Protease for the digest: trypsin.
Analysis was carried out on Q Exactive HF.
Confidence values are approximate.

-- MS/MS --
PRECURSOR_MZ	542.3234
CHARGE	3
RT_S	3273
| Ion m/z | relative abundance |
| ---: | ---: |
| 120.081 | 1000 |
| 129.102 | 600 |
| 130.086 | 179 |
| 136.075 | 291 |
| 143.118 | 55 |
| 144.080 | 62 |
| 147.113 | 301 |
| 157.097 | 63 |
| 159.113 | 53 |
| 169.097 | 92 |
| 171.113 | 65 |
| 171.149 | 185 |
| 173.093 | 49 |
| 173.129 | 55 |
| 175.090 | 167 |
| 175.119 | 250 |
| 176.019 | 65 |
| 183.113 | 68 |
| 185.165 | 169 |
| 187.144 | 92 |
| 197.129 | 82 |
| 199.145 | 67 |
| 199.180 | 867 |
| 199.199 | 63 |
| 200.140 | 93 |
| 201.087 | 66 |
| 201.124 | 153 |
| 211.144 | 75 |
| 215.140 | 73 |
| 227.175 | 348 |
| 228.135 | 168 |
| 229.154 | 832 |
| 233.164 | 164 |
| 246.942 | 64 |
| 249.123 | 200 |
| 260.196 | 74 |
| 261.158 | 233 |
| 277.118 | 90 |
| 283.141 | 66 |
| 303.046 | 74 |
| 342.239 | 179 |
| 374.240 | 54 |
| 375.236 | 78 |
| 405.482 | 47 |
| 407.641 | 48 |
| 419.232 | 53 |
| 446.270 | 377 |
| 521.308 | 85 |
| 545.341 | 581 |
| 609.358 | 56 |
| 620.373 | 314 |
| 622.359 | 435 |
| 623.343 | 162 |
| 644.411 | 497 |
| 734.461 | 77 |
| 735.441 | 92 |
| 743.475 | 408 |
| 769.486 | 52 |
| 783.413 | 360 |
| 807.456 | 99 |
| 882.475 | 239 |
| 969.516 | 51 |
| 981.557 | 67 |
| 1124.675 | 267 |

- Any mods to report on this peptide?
  No, none.

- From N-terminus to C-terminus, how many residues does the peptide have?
  16 amino acid residues.

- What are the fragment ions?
  175.119 (y1) | 375.236 (y3) | 446.270 (y4) | 545.341 (y5) | 644.411 (y6) | 743.475 (y7) | 1124.675 (y11) | 783.413 (b8) | 882.475 (b9) | 981.557 (b10) | 175.090 (a2) | 283.141 (PNA internal)

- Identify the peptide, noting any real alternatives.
  #1 MAGLKPNAVVVVATVR - 0.99